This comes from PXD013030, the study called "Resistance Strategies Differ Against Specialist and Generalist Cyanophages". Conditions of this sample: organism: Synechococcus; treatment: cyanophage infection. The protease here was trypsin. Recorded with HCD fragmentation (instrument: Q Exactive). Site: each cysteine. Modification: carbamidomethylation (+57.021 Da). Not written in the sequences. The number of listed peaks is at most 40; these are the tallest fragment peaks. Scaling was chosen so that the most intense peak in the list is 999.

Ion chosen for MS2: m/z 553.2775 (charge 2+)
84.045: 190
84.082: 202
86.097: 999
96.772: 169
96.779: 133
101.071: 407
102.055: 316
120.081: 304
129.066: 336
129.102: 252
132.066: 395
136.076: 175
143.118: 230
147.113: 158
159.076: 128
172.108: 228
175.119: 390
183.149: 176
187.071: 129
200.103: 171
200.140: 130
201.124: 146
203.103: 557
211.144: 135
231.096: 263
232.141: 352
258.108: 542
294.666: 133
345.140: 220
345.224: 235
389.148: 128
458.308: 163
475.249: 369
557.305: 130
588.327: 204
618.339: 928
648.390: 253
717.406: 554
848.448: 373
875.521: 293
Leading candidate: AGEMVCLIGR
Chance of being right: 0.99
Calculated mass: 1104.5420 Da | Precursor error: -1.4 ppm | Matched intensity: 53% | Cleavages seen: 8 of 9 | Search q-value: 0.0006 | Measured neutral mass: 1104.540 Da
Annotation:
175.119  y1
232.141  y2
345.224  y3
458.308  y4
618.339  y5
717.406  y6
848.448  y7
129.066  b2
258.108  b3
389.148  b4
101.071  a2
159.076  int GE-CO
187.071  int GE
84.045  E-H2O immonium
86.097  L/I immonium
102.055  E immonium